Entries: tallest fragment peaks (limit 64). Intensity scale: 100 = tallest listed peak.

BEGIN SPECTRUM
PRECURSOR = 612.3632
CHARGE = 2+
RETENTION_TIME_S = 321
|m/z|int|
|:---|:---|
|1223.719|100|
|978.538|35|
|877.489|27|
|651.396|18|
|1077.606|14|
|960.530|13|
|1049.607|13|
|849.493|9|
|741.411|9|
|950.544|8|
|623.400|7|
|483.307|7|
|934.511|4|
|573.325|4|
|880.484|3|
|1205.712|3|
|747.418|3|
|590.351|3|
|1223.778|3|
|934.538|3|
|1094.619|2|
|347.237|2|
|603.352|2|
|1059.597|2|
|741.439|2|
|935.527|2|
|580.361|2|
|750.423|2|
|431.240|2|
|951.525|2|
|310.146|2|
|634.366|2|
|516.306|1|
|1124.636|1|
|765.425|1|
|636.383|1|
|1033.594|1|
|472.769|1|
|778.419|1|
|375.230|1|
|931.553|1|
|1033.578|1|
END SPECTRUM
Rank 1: VNIRPAPETVK, 0.99
Modifications: none
Monoisotopic mass: 1222.7034 Da
Cleavages seen: 7 of 10
Order not shown by the fragments: N2-R4, P7-E8
Ion assignments: 573.325 -> y5+ | 741.411 -> y7+ | 1124.636 -> y10+ | 483.307 -> b4+ | 580.361 -> b5+ | 651.396 -> b6+ | 877.489 -> b8+ | 978.538 -> b9+ | 1077.606 -> b10+ | 880.484 -> y8-NH3+ | 634.366 -> b6-NH3+ | 960.530 -> b9-H2O+ | 1059.597 -> b10-H2O+ | 623.400 -> a6+ | 849.493 -> a8+ | 950.544 -> a9+ | 1049.607 -> a10+ | 603.352 -> precursor-H2O++ | 1223.719 -> precursor+

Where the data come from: The proteins underwent trypsin digestion.